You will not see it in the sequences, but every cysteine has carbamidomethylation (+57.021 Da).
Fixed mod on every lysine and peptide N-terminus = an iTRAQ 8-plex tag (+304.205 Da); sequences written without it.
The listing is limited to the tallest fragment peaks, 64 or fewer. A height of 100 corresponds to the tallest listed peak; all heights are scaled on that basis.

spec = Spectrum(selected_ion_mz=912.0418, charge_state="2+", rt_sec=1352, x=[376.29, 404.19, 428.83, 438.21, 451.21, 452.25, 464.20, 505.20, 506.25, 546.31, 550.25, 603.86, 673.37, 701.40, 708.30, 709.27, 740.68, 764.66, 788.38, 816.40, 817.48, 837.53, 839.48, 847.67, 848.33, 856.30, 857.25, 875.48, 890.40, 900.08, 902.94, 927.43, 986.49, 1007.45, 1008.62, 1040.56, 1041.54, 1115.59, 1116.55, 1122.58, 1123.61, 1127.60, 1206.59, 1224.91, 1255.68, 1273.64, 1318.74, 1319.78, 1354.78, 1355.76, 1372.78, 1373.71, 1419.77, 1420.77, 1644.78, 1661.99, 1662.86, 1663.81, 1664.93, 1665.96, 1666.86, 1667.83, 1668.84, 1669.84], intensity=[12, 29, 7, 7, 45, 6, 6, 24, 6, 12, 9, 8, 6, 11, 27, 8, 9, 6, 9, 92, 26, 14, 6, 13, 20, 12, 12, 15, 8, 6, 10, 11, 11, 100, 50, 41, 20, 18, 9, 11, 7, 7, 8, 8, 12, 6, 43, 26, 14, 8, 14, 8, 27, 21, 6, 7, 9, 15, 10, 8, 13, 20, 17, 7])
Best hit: VTPVDGLEGTVK - 99%
Modified residues: only the fixed ones; Monoisotopic mass: 1822.0661 Da; Mass error: +1.6 ppm; Intensity explained: 67%; Bonds covered: 8 of 11; Observed mass: 1822.069 Da; Stretches of unproven order: P3-V4, G6-L7, G9-T10
Peak assignments: 451.21 -> y1 | 550.25 -> y2 | 708.30 -> y4 | 837.53 -> y5 | 1007.45 -> y7 | 1122.58 -> y8 | 1318.74 -> y10 | 1419.77 -> y11 | 404.19 -> b1 | 505.20 -> b2 | 701.40 -> b4 | 816.40 -> b5 | 986.49 -> b7 | 1115.59 -> b8 | 1273.64 -> b10 | 1372.78 -> b11 | 1255.68 -> b10-H2O | 1354.78 -> b11-H2O | 376.29 -> a1 | 673.37 -> a4 | 788.38 -> a5 | 902.94 -> parent-H2O(2+) | 452.25 -> y1 M+1 | 506.25 -> b2 M+1 | 709.27 -> y4 M+1 | 817.48 -> b5 M+1 | 1008.62 -> y7 M+1 | 1116.55 -> b8 M+1 | 1123.61 -> y8 M+1 | 1319.78 -> y10 M+1 | 1355.76 -> b11-H2O M+1 | 1373.71 -> b11 M+1 | 1420.77 -> y11 M+1

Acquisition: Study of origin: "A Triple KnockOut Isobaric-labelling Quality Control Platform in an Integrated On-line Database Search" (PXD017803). Organism of origin: Saccharomyces cerevisiae. Protease: trypsin. Which fragmentation method? CID. The fragment scans are low resolution (about ±0.5 m/z).